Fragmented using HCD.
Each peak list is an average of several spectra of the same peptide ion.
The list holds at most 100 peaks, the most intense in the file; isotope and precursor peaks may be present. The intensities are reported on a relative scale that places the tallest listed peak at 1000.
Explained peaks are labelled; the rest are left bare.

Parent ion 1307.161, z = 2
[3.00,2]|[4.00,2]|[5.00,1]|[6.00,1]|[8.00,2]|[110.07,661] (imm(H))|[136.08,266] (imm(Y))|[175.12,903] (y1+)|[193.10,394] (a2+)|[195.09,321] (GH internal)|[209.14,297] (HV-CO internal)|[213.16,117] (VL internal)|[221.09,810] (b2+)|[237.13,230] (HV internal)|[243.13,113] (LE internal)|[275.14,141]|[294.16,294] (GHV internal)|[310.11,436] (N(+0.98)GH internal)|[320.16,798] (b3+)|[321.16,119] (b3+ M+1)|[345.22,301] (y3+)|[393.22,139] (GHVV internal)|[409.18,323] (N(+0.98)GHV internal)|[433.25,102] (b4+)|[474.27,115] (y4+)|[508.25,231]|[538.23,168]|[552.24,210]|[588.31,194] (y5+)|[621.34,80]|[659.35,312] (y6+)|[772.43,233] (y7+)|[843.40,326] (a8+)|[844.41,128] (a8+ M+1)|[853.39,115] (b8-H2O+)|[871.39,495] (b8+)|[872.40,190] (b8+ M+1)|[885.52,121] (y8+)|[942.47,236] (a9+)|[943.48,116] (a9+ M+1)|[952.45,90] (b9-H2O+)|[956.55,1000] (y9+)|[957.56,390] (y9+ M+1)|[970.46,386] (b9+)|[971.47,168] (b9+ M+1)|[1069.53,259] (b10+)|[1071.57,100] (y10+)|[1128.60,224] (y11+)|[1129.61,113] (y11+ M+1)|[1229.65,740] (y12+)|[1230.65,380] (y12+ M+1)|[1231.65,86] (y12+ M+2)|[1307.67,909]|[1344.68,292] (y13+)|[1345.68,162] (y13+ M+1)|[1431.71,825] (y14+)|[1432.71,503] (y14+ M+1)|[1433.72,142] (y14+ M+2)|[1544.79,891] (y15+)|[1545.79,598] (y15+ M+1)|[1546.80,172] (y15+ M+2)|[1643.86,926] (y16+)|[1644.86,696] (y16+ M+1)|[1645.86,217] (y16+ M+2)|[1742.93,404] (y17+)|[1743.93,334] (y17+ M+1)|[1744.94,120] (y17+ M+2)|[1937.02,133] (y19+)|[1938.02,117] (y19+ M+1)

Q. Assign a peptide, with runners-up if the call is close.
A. {"GYVLEN(+0.98)GHVVLSDTGDALLANEAVR": "99%"}

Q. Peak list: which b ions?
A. b2, b3, b4, b8, b9 and b10.

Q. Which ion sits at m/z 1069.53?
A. m/z 1069.53 is due to b10+, that is, the first 10 residues (GYVLENGHVV), charge 1+.

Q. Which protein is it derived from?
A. High-affinity branched-chain amino acid transport ATP-binding protein LivF (livF, P22731), residues 207 to 231.

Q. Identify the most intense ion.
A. m/z 956.55 = y9+; the last 9 residues (ALLANEAVR), charge 1+.